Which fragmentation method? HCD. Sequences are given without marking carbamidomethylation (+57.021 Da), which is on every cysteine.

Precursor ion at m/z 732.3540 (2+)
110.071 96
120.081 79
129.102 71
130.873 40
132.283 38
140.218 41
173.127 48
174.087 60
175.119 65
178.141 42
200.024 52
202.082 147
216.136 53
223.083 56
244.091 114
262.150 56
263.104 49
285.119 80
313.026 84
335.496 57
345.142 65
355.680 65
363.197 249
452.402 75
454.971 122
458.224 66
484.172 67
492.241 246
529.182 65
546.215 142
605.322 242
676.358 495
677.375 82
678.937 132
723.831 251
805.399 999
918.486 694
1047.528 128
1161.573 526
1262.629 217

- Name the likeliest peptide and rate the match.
  1. NSTNEIEALETSR	high, 90%

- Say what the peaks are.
  175.119 [y1], 262.150 [y2], 363.197 [y3], 492.241 [y4], 605.322 [y5], 676.358 [y6], 805.399 [y7], 918.486 [y8], 1047.528 [y9], 1161.573 [y10], 1262.629 [y11], 202.082 [b2], 546.215 [b5], 285.119 [b3-H2O], 529.182 [b5-NH3], 174.087 [a2], 723.831 [precursor-NH3 2+], 244.091 [int. NE], 345.142 [int. TNE], 458.224 [int. TNEI]

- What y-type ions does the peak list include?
  y1, y2, y3, y4, y5, y6, y7, y8, y9, y10 and y11.

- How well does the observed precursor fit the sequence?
  Using the theoretical m/z of 732.3523, one obtains an error of +2.4 ppm.

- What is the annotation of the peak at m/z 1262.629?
  It is y11 at m/z 1262.629: the last 11 residues (TNEIEALETSR), charge 1+.

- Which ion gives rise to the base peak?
  The peak at m/z 805.399 is y7: the last 7 residues (EALETSR), charge 1+.